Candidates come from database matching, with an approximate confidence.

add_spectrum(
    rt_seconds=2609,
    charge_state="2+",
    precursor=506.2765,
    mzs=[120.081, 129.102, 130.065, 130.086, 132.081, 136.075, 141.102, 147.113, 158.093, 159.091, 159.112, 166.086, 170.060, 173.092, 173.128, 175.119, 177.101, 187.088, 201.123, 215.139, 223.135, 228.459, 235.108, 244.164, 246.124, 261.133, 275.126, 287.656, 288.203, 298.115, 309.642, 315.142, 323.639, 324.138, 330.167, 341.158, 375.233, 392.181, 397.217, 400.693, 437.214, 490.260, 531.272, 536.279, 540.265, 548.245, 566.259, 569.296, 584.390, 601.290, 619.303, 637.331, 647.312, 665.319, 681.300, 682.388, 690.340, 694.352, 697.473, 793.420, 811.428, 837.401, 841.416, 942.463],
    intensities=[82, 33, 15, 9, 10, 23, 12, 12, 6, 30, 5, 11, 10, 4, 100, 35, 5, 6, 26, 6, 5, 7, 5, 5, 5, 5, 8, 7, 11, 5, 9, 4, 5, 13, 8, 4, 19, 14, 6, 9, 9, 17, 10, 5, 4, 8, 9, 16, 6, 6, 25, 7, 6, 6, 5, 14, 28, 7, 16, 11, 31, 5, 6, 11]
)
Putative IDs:
1. SIEIGHEVK - 99%
Chemical formula: C44H74N12O15
Theoretical neutral mass: 1010.5397 Da
Precursor mass error: -1.2 ppm
Cleavages seen: 5 of 8
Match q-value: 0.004
Precursor neutral mass: 1010.538 Da
Stretches of unproven order: S1-I2, G5-H6, E7-V8
Labelled peaks:
173.13 → a2
129.10 → y1-H2O
811.43 → y7
201.12 → b2
569.30 → y5
682.39 → y6
147.11 → y1
793.42 → y7-H2O
130.09 → y1-NH3
437.21 → internal EIGH
330.17 → b3
637.33 → b6
397.22 → y7-H2O++

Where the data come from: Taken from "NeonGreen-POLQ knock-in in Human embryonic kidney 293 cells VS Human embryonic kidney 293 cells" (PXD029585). Organism of origin: Homo sapiens. Protein digestion was performed with trypsin. Fragmentation was carried out by HCD, with Orbitrap Exploris 480 as the instrument.